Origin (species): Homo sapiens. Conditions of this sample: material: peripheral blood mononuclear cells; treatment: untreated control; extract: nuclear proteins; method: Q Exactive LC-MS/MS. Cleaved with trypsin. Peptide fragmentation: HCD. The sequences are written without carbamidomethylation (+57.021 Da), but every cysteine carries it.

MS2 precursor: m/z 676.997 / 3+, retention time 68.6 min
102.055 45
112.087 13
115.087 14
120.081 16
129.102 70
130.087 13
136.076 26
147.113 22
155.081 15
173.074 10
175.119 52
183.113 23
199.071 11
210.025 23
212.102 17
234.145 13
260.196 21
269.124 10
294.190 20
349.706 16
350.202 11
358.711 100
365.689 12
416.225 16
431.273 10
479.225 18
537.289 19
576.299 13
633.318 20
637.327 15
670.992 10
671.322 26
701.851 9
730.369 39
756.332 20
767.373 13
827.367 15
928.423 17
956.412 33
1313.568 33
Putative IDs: {"[-17.0265]-QVREMEAELEDERKQR": "almost certain, 99%"}
Modifications: cyclisation to pyroglutamate on the N-terminus
Bond coverage: 10 of 15
Species: Homo sapiens
Measured neutral mass: 2027.969 Da
Order not shown by the fragments: Q1-E4, L9-E10, K14-Q15
Assignments:
ion	m/z
Imm-E	102.055
Imm-R-NH3	112.087
y1+	175.119
a2+	183.113
y4++	294.190
y5-H2O++	349.706
y5-NH3++	350.202
y5++	358.711
y6++	416.225
y3+	431.273
b4-NH3+	479.225
y8++	537.289
y10++	637.327
parent-H2O+++	670.992
parent-NH3+++	671.322
y11++	701.851
b6+	756.332
y12++	767.373
b7+	827.367
a8+	928.423
b8+	956.412
b11+	1313.568